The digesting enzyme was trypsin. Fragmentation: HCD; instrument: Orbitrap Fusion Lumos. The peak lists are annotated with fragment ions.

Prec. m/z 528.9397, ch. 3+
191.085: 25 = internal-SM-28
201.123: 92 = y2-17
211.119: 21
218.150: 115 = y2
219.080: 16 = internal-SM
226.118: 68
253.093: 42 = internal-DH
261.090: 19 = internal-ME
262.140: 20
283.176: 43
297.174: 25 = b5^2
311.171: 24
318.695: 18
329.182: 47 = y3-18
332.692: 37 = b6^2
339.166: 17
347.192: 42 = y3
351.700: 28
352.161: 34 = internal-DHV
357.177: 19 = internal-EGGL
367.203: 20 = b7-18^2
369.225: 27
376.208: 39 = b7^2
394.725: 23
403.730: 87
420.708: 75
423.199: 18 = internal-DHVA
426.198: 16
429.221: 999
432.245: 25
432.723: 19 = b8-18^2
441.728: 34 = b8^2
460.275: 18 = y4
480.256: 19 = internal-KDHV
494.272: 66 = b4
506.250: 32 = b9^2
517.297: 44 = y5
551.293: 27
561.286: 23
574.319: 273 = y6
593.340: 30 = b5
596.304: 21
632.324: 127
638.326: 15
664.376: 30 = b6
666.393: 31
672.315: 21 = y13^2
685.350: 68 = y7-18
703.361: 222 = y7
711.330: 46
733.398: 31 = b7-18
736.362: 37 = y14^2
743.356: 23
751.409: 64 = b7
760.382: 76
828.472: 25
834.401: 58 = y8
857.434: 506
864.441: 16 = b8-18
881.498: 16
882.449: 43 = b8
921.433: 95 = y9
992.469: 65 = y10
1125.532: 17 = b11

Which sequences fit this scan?
LKDHVASMEGGLEAK
Confidence: 0.99
Likely interfering peptide: TVPQAEGLDK, 2+, precursor 529.28. Ions: y2 262.14, y4 432.25, y5 561.29, y6 632.32, y7 760.38, y8 857.43